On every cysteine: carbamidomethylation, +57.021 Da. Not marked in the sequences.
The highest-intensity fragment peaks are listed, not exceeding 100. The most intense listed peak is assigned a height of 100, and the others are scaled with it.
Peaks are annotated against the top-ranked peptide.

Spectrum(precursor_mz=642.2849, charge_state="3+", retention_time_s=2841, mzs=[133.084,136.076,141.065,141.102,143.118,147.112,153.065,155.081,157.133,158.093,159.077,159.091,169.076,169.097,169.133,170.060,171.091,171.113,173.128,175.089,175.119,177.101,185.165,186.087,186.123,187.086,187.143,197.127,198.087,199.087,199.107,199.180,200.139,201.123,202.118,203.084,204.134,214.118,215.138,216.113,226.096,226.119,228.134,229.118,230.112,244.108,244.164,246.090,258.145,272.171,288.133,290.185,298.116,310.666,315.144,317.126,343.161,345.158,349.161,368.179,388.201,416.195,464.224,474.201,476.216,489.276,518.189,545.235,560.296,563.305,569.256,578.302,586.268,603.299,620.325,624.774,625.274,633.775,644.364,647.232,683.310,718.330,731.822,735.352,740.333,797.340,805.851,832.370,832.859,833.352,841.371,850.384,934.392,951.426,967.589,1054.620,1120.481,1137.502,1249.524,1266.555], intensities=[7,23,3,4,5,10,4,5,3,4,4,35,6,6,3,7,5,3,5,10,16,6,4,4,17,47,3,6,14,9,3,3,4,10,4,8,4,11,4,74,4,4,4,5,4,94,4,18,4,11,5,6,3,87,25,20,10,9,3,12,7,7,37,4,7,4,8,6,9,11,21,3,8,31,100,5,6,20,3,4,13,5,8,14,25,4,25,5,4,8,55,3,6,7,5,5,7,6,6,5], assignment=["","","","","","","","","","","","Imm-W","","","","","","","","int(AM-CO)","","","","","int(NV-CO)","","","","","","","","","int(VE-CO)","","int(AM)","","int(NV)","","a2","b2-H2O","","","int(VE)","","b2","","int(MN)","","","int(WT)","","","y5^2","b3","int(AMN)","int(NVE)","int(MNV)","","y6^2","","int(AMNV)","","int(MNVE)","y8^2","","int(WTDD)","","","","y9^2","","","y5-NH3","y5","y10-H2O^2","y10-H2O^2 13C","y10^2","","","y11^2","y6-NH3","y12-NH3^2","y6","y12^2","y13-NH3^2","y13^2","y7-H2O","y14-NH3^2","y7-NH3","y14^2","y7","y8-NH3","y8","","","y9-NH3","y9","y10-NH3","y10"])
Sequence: GWAMNVEWTDDPHPRN
Posterior probability: 99%
Modified residues: none
Elemental formula: C84H117N25O26S
Calculated mass: 1923.8322 Da
Precursor error: +0.3 ppm
Explained intensity: 69%
Bonds covered: 10 of 15
Protein's organism: Phaeodactylum tricornutum
Measured neutral mass: 1923.833 Da
Peptide ends: one end was not made by the enzyme

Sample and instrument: The sample was taken from Phaeodactylum tricornutum. Conditions of this sample: material: cells. Digestion protease: trypsin. For these measurements the instrument was Q Exactive Plus.